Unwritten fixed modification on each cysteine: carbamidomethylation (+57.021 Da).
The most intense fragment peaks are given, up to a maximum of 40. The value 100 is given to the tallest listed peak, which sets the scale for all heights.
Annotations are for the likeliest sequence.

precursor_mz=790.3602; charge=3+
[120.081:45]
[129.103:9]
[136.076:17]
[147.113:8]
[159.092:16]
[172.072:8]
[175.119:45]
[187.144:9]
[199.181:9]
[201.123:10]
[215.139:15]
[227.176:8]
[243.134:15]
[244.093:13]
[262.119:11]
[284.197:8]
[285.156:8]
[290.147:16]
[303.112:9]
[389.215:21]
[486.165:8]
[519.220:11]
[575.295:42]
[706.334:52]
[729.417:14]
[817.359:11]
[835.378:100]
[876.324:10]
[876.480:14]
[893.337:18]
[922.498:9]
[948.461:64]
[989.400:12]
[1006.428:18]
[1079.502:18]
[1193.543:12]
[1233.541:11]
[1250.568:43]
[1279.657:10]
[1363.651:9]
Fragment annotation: 175.119 (y1), 290.147 (y2), 389.215 (y3), 575.295 (y4), 706.334 (y5), 835.378 (y6), 948.461 (y7), 1079.502 (y8), 1193.543 (y9), 1250.568 (y10), 1363.651 (y11), 262.119 (b2), 519.220 (b4), 1006.428 (b8), 817.359 (y6-H2O), 1233.541 (y10-NH3), 876.324 (b7-NH3), 989.400 (b8-NH3), 172.072 (internal GN), 199.181 (internal LL-CO), 215.139 (internal IE-CO), 227.176 (internal LL), 243.134 (internal IE), 244.093 (internal DQ), 284.197 (internal LLG), 285.156 (internal LGN), 303.112 (internal GNM), 120.081 (imm. F), 159.092 (imm. W)
Peptide call: FNQEMDQLLGNMIEMWVDR - 0.99
Taxon: Homo sapiens; Precursor neutral mass: 2368.059 Da; Stretches of unproven order: F1-N2, Q3-E4, M5-L8

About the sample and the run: Source organism: Homo sapiens. Sample details: run type: fraction series; strain: HEK293; material: cells; dose: 250 µg peptide; fraction: 02. Proteins were subjected to digestion with trypsin. The data were collected using HCD fragmentation.